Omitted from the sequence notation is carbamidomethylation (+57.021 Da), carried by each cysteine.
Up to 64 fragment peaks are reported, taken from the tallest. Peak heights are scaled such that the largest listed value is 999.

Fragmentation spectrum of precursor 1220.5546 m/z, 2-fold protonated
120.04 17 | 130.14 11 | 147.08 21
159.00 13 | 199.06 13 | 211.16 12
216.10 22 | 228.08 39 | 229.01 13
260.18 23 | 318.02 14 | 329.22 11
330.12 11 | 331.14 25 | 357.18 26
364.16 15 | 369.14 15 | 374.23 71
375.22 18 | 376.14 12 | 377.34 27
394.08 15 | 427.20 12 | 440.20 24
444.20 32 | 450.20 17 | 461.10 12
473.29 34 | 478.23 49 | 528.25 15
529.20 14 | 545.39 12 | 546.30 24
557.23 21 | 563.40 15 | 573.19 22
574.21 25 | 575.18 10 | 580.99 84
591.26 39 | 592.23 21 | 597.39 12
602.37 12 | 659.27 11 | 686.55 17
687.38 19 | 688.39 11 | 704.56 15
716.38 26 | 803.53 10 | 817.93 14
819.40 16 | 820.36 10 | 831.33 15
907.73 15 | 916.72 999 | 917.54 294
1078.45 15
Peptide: INTDFIDNSAGVDCSDNEVNIK (very high)
Matched intensity: 57%; Bonds covered: 8 of 21; Neutral mass: 2439.095 Da; Order not shown by the fragments: I1-N2, T3-D4, I6-D16, N17-E18
Ion assignments:
120.04 17 [unassigned] | 130.14 11 [unassigned] | 147.08 21 [y1+]
159.00 13 [unassigned] | 199.06 13 [unassigned] | 211.16 12 [unassigned]
216.10 22 [unassigned] | 228.08 39 [b2+] | 229.01 13 [unassigned]
260.18 23 [y2+] | 318.02 14 [unassigned] | 329.22 11 [unassigned]
330.12 11 [unassigned] | 331.14 25 [unassigned] | 357.18 26 [y3-NH3+]
364.16 15 [unassigned] | 369.14 15 [unassigned] | 374.23 71 [y3+]
375.22 18 [y3+ 13C] | 376.14 12 [unassigned] | 377.34 27 [unassigned]
394.08 15 [unassigned] | 427.20 12 [unassigned] | 440.20 24 [unassigned]
444.20 32 [b4+] | 450.20 17 [unassigned] | 461.10 12 [unassigned]
473.29 34 [y4+] | 478.23 49 [unassigned] | 528.25 15 [unassigned]
529.20 14 [unassigned] | 545.39 12 [unassigned] | 546.30 24 [unassigned]
557.23 21 [unassigned] | 563.40 15 [unassigned] | 573.19 22 [b5-H2O+]
574.21 25 [b5-NH3+] | 575.18 10 [b5-NH3+ 13C] | 580.99 84 [unassigned]
591.26 39 [b5+] | 592.23 21 [unassigned] | 597.39 12 [unassigned]
602.37 12 [unassigned] | 659.27 11 [unassigned] | 686.55 17 [unassigned]
687.38 19 [unassigned] | 688.39 11 [unassigned] | 704.56 15 [unassigned]
716.38 26 [y6+] | 803.53 10 [unassigned] | 817.93 14 [unassigned]
819.40 16 [unassigned] | 820.36 10 [unassigned] | 831.33 15 [unassigned]
907.73 15 [unassigned] | 916.72 999 [y17-H2O++] | 917.54 294 [unassigned]
1078.45 15 [unassigned]

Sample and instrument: Species in the dataset: Rhizobium sp. Leaf68 and Sphingomonas sp. Leaf257. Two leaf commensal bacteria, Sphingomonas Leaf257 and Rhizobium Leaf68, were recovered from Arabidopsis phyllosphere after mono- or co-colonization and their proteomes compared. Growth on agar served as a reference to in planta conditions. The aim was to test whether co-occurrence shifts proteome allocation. The proteins underwent trypsin digestion. Spectra were acquired by HCD fragmentation; the instrument was Orbitrap Fusion. MS2 resolution: low (0.5 m/z tolerance).